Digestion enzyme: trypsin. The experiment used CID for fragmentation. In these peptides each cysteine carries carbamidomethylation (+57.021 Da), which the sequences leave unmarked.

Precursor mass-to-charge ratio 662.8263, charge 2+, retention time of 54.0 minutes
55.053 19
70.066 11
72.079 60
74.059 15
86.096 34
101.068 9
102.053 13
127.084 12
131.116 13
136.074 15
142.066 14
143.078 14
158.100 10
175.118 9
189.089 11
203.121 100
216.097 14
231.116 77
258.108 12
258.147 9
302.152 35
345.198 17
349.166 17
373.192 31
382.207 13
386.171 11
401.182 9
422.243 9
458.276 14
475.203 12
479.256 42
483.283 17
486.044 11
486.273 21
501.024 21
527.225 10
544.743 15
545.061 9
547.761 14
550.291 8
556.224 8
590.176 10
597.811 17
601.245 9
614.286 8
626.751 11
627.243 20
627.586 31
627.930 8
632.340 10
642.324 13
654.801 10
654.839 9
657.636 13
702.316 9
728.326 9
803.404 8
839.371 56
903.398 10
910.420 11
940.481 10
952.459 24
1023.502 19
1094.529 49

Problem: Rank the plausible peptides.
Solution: MVAAICEAGFQK, very strong

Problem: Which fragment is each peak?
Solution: 203.121 a2, 231.116 b2, 72.079 imm. V, 839.371 y7, 1094.529 y10, 479.256 y4, 302.152 b3, 86.096 imm. L/I, 373.192 b4, 952.459 y8, 486.273 b5, 1023.502 y9, 345.198 a4, 547.761 y10²⁺, 458.276 a5, 258.108 internal EAG, 903.398 b9, 258.147 y2-NH3, 422.243 y3, 550.291 y5